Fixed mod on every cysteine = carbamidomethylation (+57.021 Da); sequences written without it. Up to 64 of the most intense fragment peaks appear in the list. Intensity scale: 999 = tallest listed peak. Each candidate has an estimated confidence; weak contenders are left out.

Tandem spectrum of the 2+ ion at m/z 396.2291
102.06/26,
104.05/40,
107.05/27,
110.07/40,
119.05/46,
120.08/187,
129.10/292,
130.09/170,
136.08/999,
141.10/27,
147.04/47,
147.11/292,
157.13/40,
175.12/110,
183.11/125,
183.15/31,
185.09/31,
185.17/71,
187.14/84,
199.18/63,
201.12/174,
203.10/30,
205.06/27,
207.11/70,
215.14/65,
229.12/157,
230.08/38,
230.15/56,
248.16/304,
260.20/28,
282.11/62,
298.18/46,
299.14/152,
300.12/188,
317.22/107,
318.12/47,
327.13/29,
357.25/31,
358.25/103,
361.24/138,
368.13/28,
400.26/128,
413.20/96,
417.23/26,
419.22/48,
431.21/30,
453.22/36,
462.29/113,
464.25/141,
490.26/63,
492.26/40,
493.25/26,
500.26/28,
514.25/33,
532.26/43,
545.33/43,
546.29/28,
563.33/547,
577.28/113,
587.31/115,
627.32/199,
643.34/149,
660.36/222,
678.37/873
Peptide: IDTTLTK (near certain)
PTMs: none
Molecular formula: C34H62N8O13
Monoisotopic mass: 790.4436 Da
From protein: Translation initiation factor, putative (Tb05.27M3.120, Q57Z81)
Taxon: Trypanosoma brucei
Neutral mass: 790.444 Da
Order taken from the database: none
Peaks accounted for: 129.10 is y1-H2O, 130.09 is y1-NH3, 147.11 is y1, 185.09 is internal TT-H2O, 187.14 is internal TL-CO, 201.12 is a2, 203.10 is internal TT, 215.14 is internal TL, 229.12 is b2, 230.15 is y2-H2O, 248.16 is y2, 361.24 is y3, 413.20 is b4-H2O, 417.23 is internal TTLT, 431.21 is b4, 462.29 is y4, 545.33 is y5-H2O, 660.36 is y6-H2O, 678.37 is y6

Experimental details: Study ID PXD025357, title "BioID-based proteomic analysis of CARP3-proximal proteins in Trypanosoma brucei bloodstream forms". Organism: Trypanosoma brucei. Peptides were produced with trypsin as the protease. Data acquired on Q Exactive. These are deconvoluted peaks, so an ion of higher charge, the precursor included, can appear at its 1+ m/z.